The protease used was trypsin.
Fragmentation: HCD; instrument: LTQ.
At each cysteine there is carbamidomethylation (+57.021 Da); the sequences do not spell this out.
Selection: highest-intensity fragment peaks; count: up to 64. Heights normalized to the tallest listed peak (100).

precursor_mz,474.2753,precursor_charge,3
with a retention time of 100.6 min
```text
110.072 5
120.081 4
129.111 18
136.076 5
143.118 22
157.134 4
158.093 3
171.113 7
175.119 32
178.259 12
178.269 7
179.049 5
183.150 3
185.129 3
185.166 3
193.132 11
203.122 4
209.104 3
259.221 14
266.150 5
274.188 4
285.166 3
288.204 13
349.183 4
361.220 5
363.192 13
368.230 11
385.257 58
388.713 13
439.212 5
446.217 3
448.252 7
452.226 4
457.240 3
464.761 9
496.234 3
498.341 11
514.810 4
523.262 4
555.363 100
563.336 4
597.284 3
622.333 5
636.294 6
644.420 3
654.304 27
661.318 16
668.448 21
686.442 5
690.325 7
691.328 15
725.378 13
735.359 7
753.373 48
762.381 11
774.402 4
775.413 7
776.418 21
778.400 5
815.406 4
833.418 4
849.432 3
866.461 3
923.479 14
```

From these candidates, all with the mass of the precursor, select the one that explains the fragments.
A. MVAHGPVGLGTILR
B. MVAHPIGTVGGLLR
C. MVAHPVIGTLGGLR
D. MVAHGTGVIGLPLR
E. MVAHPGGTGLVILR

D
Count the b and y ions that match: 4 for A, 3 for B, 3 for C, 14 for D and 3 for E.

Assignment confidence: 0.99
Fragment matches: 110.072: imm. H | 143.118: int(VA-CO) | 158.093: y1-NH3+ | 171.113: int(VA) | 175.119: y1+ | 193.132: y3++ | 203.122: a2+ | 209.104: int(AH) | 288.204: y2+ | 368.230: y3-NH3+ | 385.257: y3+ | 439.212: b4+ | 496.234: b5+ | 498.341: y4+ | 555.363: y5+ | 597.284: b6+ | 636.294: b7-H2O+ | 654.304: b7+ | 668.448: y6+ | 725.378: a8+ | 735.359: b8-H2O+ | 753.373: b8+ | 866.461: b9+ | 923.479: b10+